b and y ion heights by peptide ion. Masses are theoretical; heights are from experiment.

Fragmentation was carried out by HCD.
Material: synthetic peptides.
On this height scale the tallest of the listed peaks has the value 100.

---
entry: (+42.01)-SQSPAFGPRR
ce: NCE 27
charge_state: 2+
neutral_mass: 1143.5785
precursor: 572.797
peak_list:
  175.1190: 89  # y1
  258.1085: 36  # b2
  316.6850: 15  # y5²⁺
  345.1405: 60  # b3
  400.7299: 100  # y7²⁺
  428.2728: 9  # y3
  442.1932: 9  # b4
  444.2459: 58  # y8²⁺
  485.2943: 21  # y4
  508.2752: 24  # y9²⁺
  513.2303: 26  # b5
  632.3627: 13  # y5
  660.2988: 7  # b6
  703.3998: 3  # y6
  717.3203: 3  # b7
  800.4526: 36  # y7
  887.4846: 7  # y8
  970.4741: 34  # b9

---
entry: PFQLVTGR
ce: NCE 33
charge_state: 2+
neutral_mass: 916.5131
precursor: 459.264
peak_list:
  175.1190: 28  # y1
  232.1404: 6  # y2
  245.1284: 27  # b2
  333.1881: 16  # y3
  373.1870: 22  # b3
  432.2565: 40  # y4
  486.2711: 5  # b4
  545.3406: 63  # y5
  673.3992: 100  # y6
  820.4676: 70  # y7

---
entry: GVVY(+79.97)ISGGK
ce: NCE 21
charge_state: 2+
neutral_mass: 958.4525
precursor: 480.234
peak_list:
  157.0972: 23  # b2
  204.1343: 1  # y2
  256.1656: 10  # b3
  261.1557: 4  # y3
  348.1878: 6  # y4
  402.1886: 100  # y7²⁺
  451.7228: 4  # y8²⁺
  461.2718: 10  # y5
  499.1952: 6  # b4
  612.2793: 2  # b5
  699.3113: 2  # b6
  704.3015: 39  # y6
  803.3699: 62  # y7

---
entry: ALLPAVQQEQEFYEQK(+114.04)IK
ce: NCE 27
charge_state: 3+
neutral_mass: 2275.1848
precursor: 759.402
peak_list:
  147.1128: 4  # y1
  185.1284: 41  # b2
  260.1969: 4  # y2
  298.2125: 11  # b3
  461.7533: 3  # y6²⁺
  502.3347: 5  # y3
  535.2875: 3  # y7²⁺
  565.3708: 1  # b6
  630.3933: 9  # y4
  792.3887: 2  # y11²⁺
  856.4179: 4  # y12²⁺
  905.9521: 5  # y13²⁺
  922.4993: 17  # y6
  941.4707: 3  # y14²⁺
  989.9971: 100  # y15²⁺
  1046.5391: 8  # y16²⁺
  1069.5676: 10  # y7
  1198.6102: 6  # y8
  1326.6688: 4  # y9
  1455.7114: 4  # y10
  1583.7700: 3  # y11

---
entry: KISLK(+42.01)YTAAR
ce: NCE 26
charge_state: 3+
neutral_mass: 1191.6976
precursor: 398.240
peak_list:
  175.1190: 18  # y1
  209.6241: 5  # y4²⁺
  242.1863: 6  # b2
  246.1561: 19  # y2
  291.1557: 3  # y5²⁺
  306.7076: 8  # b5²⁺
  317.1932: 55  # y3
  329.2183: 3  # b3
  376.2085: 5  # y6²⁺
  418.2408: 100  # y4
  438.7631: 4  # b7²⁺
  442.3024: 17  # b4
  581.3042: 93  # y5
  612.4079: 33  # b5
  751.4097: 3  # y6
  775.4713: 6  # b6

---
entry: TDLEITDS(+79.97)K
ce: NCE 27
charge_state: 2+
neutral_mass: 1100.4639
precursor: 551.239
peak_list:
  147.1128: 38  # y1
  217.0819: 100  # b2
  330.1660: 33  # b3
  459.2086: 40  # b4
  530.1858: 36  # y4
  572.2926: 10  # b5
  643.2698: 62  # y5
  772.3124: 38  # y6
  885.3965: 69  # y7
  1000.4235: 11  # y8

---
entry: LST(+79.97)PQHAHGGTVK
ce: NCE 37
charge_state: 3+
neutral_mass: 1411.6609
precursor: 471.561
peak_list:
  147.1128: 80  # y1
  201.1234: 24  # b2
  246.1812: 22  # y2
  299.6690: 11  # y6²⁺
  335.1876: 9  # y7²⁺
  347.2289: 5  # y3
  382.1374: 7  # b3
  403.7170: 44  # y8²⁺
  404.2504: 10  # y4
  461.2718: 67  # y5
  467.7463: 8  # y9²⁺
  516.2727: 93  # y10²⁺
  598.3307: 76  # y6
  669.3679: 73  # y7
  806.4268: 100  # y8
  934.4854: 14  # y9
  1031.5381: 13  # y10

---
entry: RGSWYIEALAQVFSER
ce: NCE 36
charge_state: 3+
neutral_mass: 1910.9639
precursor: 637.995
peak_list:
  175.1190: 32  # y1
  269.6346: 1  # y4²⁺
  304.1616: 6  # y2
  325.6559: 4  # b5²⁺
  382.1979: 13  # b6²⁺
  391.1936: 27  # y3
  446.7192: 20  # b7²⁺
  482.2378: 11  # b8²⁺
  487.2412: 13  # b4
  538.2620: 88  # y4
  538.7798: 1  # b9²⁺
  637.3304: 71  # y5
  638.3276: 32  # b11²⁺
  650.3045: 93  # b5
  763.3886: 50  # b6
  765.3890: 75  # y6
  836.4261: 89  # y7
  892.4312: 100  # b7
  949.5101: 27  # y8
  963.4683: 99  # b8
  1020.5472: 18  # y9
  1076.5524: 21  # b9
  1147.5895: 12  # b10
  1149.5898: 13  # y10
  1275.6481: 7  # b11

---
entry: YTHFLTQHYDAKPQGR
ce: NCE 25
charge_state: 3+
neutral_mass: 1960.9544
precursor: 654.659
peak_list:
  265.1183: 20  # b2
  328.6956: 10  # y6²⁺
  402.1772: 40  # b3
  457.2518: 40  # y4
  467.7407: 10  # y8²⁺
  514.7510: 10  # b8²⁺
  536.2701: 10  # y9²⁺
  549.2456: 20  # b4
  596.2827: 10  # b9²⁺
  600.2994: 40  # y10²⁺
  650.8233: 40  # y11²⁺
  653.7962: 20  # b10²⁺
  656.3839: 20  # y6
  707.3653: 70  # y12²⁺
  753.3622: 20  # b12²⁺
  771.4108: 30  # y7
  780.8995: 100  # y13²⁺
  849.4290: 50  # y14²⁺
  934.4741: 10  # y8

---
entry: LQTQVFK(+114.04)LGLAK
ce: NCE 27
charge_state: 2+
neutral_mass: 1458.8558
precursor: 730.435
peak_list:
  147.1128: 11  # y1
  218.1499: 14  # y2
  242.1499: 64  # b2
  331.2340: 6  # y3
  343.1976: 15  # b3
  388.2554: 26  # y4
  471.2562: 8  # b4
  501.3395: 20  # y5
  570.3246: 15  # b5
  609.8639: 39  # y10²⁺
  673.8932: 11  # y11²⁺
  717.3930: 2  # b6
  743.4774: 23  # y6
  890.5458: 72  # y7
  959.5309: 7  # b7
  989.6143: 49  # y8
  1072.6150: 10  # b8
  1117.6729: 32  # y9
  1129.6365: 3  # b9
  1218.7205: 100  # y10
  1313.7576: 4  # b11

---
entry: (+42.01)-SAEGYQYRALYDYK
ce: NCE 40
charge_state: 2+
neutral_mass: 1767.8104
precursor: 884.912
peak_list:
  147.1128: 92  # y1
  201.0870: 61  # b2
  310.1761: 100  # y2
  330.1296: 51  # b3
  387.1510: 73  # b4
  425.2031: 15  # y3
  550.2144: 17  # b5
  588.2664: 12  # y4
  678.2729: 4  # b6
  841.3363: 5  # b7
  997.4374: 28  # b8
  1068.4745: 12  # b9
  1091.5520: 12  # y8
  1181.5586: 8  # b10
  1219.6106: 8  # y9
  1439.6954: 11  # y11
  1459.6488: 54  # b12

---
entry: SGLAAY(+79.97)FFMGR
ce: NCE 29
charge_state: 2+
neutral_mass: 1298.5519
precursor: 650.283
peak_list:
  175.1190: 3  # y1
  232.1404: 14  # y2
  258.1448: 45  # b3
  329.1819: 13  # b4
  363.1809: 13  # y3
  400.2191: 3  # b5
  486.1959: 13  # y7²⁺
  510.2493: 17  # y4
  521.7144: 25  # y8²⁺
  578.2565: 3  # y9²⁺
  657.3177: 26  # y5
  900.3474: 50  # y6
  971.3845: 100  # y7
  1042.4216: 71  # y8
  1212.5271: 3  # y10